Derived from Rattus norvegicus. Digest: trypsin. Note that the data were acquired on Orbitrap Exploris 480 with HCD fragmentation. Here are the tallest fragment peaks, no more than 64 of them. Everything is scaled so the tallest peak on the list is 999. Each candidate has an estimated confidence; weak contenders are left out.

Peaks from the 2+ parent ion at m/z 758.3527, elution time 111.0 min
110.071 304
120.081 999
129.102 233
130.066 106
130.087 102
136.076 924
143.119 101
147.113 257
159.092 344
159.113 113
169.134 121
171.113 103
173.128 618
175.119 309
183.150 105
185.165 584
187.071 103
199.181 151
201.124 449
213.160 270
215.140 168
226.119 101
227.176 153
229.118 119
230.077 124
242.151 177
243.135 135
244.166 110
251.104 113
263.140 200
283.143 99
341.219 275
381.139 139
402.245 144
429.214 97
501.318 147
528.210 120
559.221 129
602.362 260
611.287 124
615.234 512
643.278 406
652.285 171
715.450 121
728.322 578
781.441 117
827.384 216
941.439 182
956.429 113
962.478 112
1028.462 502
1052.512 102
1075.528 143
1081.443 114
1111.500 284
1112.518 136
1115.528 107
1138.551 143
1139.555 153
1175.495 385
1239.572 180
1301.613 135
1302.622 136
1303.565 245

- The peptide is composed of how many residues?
  Residue count: 13.

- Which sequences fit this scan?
  VIQM(+15.99)SNVLSFC(+45.99)GR, probability 0.90

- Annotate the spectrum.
  y_1 175.119
y_3 381.139
y_4 528.210
y_5 615.234
y_6 728.322
y_7 827.384
y_8 941.439
y_9 1028.462
y_10 1175.495
y_11 1303.565
y_11^2 652.285
b_2 213.160
b_3 341.219
y_10-CH4SO 1111.500
y_11-H2O^2 643.278
a_2 185.165
internal LS-CO 173.128
internal LS 201.124
internal IQ 242.151
imm(F) 120.081

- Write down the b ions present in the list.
  b2 and b3.

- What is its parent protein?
  Long-chain fatty acid transport protein 5 (Slc27a5, Q9ES38), residues 312 to 324.

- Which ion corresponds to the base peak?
  Identity of m/z 120.081: imm(F) - the immonium ion of phenylalanine.